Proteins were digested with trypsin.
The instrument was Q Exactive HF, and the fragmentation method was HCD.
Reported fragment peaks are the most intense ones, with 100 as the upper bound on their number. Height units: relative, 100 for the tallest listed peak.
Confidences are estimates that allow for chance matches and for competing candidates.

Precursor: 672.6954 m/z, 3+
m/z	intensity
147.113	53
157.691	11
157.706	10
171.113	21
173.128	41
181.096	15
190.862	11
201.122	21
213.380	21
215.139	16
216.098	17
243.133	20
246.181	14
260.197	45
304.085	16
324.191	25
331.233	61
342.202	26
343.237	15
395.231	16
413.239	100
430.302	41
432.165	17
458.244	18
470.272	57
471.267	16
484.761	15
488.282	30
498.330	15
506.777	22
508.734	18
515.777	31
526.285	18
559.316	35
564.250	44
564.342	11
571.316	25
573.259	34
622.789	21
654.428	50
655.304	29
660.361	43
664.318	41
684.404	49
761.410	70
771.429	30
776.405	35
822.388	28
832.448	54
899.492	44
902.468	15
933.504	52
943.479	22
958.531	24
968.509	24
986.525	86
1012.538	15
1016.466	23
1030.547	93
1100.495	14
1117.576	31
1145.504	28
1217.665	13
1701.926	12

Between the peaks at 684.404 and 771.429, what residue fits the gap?
Difference 87.025, in line with serine (S) (residue mass 87.032).

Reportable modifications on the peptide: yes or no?
Yes (deamidation on N4).

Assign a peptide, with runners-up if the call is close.
VRVN(deam)TISQSPTATTAGQGVK, probability 0.95

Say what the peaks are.
147.113 = y1 | 173.128 = int(IS-28) | 201.122 = int(IS) | 215.139 = int(TI) | 216.098 = int(SQ) | 246.181 = y2 | 458.244 = y10-18^2 | 470.272 = b4 | 484.761 = b9-18^2 | 488.282 = y5 | 506.777 = y11-18^2 | 515.777 = y11^2 | 559.316 = y6 | 571.316 = b5 | 660.361 = y7 | 684.404 = b6 | 761.410 = y8 | 771.429 = b7 | 832.448 = y9 | 899.492 = b8 | 933.504 = y10 | 958.531 = a9 | 968.509 = b9-18 | 986.525 = b9 | 1012.538 = y11-18 | 1030.547 = y11 | 1117.576 = y12

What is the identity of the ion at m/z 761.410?
The peak at m/z 761.410 comes from y8, that is, the last 8 residues (TTAGQGVK), charge 1+.

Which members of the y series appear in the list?
y1, y2, y5, y6, y7, y8, y9, y10, y11 and y12.